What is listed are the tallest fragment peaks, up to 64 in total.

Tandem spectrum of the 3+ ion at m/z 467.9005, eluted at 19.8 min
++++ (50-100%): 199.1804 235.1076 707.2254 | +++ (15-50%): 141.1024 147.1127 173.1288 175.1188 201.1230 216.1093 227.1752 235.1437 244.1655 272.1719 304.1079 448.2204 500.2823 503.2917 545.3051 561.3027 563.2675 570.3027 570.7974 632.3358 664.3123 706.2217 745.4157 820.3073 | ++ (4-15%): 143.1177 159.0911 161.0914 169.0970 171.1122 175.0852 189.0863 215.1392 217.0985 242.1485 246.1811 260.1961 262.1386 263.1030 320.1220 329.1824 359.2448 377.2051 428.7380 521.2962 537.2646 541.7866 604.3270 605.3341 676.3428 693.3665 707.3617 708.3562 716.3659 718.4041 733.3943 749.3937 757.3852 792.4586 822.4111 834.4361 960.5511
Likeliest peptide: DFGPEAARPQTGR
Assignment confidence: 90%
Calculated mass: 1400.6797 Da
Mass error: -0.0 ppm
Protein: Sclerostin (SOST, Q9BG79)
Position in protein: 180-192
Measured neutral mass: 1400.680 Da
Order taken from the database: D1-F2, P4-E5, A6-G12
Fragment ions:
175.12  y1
235.11  a2
263.10  b2
320.12  b3
428.74  y8(2+)
541.79  y10(2+)
561.30  y11-H2O(2+)
570.30  y11(2+)

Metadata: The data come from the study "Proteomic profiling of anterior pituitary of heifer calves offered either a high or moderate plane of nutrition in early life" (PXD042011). Sample from Bos taurus. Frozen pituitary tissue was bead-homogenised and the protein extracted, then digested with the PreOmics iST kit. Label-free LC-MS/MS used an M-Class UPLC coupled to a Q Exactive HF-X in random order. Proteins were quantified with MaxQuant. Recorded for this sample: material: anterior pituitary; time: 21 weeks of age. The proteins were cleaved with trypsin. Precursors were fragmented using HCD.